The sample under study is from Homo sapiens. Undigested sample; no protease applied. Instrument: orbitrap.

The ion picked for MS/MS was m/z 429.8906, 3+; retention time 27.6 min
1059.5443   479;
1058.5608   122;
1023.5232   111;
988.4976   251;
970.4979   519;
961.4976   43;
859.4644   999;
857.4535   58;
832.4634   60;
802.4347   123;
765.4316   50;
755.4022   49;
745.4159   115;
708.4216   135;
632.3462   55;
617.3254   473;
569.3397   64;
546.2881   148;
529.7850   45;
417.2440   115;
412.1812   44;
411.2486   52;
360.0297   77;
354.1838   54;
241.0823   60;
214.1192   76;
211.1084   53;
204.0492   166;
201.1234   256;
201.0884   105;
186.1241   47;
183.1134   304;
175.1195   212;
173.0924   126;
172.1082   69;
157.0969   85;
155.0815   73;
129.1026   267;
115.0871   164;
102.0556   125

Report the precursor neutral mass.
First m/z − 1.00728, then × 3: 1286.650 Da.

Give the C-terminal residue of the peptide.
R, that is, arginine.

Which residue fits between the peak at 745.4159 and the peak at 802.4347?
The separation is 57.0188, consistent with glycine (G) at residue mass 57.0215.

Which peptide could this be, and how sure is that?
1. EVAEGGKAELER (99%)

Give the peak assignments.
175.1195 [y1+] | 417.2440 [y3+] | 546.2881 [y4+] | 617.3254 [y5+] | 745.4159 [y6+] | 802.4347 [y7+] | 859.4644 [y8+] | 988.4976 [y9+] | 1059.5443 [y10+] | 970.4979 [y9-H2O+] | 211.1084 [b2-H2O+] | 102.0556 [a1+] | 201.1234 [a2+] | 173.0924 [int. AE-CO] | 186.1241 [int. GK] | 201.0884 [int. AE]